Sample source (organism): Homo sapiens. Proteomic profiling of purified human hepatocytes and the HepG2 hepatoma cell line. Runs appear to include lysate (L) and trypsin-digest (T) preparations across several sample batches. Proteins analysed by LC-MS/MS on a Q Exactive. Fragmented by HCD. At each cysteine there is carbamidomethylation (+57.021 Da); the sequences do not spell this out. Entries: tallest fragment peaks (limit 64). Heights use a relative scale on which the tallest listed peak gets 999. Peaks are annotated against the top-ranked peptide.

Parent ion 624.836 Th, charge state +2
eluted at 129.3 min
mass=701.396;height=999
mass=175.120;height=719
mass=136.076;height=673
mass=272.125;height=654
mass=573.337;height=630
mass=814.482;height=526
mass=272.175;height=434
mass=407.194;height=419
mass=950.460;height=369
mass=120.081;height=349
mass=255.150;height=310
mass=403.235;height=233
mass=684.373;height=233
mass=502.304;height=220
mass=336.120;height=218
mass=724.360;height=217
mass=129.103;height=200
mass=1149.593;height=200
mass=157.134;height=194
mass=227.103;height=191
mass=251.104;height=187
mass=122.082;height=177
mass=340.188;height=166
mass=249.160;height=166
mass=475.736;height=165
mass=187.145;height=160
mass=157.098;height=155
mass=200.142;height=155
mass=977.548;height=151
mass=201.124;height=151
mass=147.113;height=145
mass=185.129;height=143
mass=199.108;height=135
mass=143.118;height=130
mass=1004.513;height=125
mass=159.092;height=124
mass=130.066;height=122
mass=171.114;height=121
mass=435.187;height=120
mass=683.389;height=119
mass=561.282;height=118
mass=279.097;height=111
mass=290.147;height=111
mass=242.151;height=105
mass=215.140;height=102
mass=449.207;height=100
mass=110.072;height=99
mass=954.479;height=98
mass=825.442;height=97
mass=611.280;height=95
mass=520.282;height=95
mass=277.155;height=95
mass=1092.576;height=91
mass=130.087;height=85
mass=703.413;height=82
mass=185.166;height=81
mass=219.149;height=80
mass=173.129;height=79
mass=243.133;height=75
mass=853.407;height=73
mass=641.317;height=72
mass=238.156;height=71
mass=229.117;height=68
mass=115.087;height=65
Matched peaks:
175.120	y1 +R
290.147	y2 +D
403.235	y3 +L
502.304	y4 +V
573.337	y5 +A
701.396	y6 +Q
814.482	y7 +I
977.548	y8 +Y
1092.576	y9 +D
1149.593	y10 +G
157.098	b2 +VG
272.125	b3 +D
435.187	b4 +Y
683.389	y6-H2O
684.373	y6-NH3
129.103	a2
407.194	a4
143.118	internal AV-CO
171.114	internal AV
201.124	internal LD-CO
229.117	internal LD
242.151	internal IQ
249.160	internal YI-CO
251.104	internal DY-CO
277.155	internal YI
279.097	internal DY
336.120	internal GDY
449.207	internal GDYI
136.076	imm(Y)
Peptide: VGDYIQAVLDR (secure)
Modified residues: none
Molecular formula: C55H89N15O18
Share of listed intensity explained: 61%
Protein's organism: Homo sapiens